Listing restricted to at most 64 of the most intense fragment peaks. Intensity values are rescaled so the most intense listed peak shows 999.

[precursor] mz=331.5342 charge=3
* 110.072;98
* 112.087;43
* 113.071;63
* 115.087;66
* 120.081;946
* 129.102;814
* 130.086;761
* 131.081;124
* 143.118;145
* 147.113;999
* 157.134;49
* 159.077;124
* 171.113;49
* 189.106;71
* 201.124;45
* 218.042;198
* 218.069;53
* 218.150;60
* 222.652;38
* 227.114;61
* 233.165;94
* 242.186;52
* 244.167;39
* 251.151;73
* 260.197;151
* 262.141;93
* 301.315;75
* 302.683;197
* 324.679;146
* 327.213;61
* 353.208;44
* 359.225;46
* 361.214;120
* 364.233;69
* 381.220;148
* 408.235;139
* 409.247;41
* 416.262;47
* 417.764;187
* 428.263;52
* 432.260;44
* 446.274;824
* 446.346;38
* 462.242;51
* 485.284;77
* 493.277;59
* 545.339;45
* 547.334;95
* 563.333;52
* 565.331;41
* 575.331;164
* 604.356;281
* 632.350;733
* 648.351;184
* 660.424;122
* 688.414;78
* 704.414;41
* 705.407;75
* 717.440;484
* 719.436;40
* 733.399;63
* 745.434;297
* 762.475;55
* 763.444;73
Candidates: {"TGIRTGFLK": "almost certain"}
PTMs: none | Molecular formula: C45H77N13O12 | Share of listed intensity explained: 53% | Backbone bonds with an ion: 5 of 8 | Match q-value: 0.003 | From protein: Protein phosphatase 1B (Ppm1b, P36993) | Protein positions: 104-112 | Order not shown by the fragments: I3-R4, T5-F7
Fragment matches: 112.087 (imm(R-NH3)), 120.081 (imm(F)), 129.102 (y1-H2O), 130.086 (y1-NH3), 131.081 (a2), 143.118 (int GI-CO), 147.113 (y1), 159.077 (b2), 171.113 (int GI), 242.186 (y2-H2O), 244.167 (a3), 260.197 (y2), 327.213 (int GIR), 409.247 (y7-NH3^2+), 417.764 (y7^2+), 428.263 (b4), 446.274 (y8^2+), 565.331 (y5), 704.414 (y6-NH3), 705.407 (a7), 733.399 (b7)

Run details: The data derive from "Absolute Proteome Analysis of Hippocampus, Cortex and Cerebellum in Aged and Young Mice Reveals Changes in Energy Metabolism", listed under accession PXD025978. The specimen is from Mus musculus. Brain regions lysed in SDS; MED FASP digestion with LysC then trypsin without cysteine alkylation; LC-MS/MS on Q Exactive HF; MaxQuant analysis with total protein approach quantification. Conditions of this sample: strain: C57BL/10J; extract: SDS lysate, MED FASP LysC and trypsin digest. Proteins were proteolysed with trypsin. Acquisition: HCD on Q Exactive HF.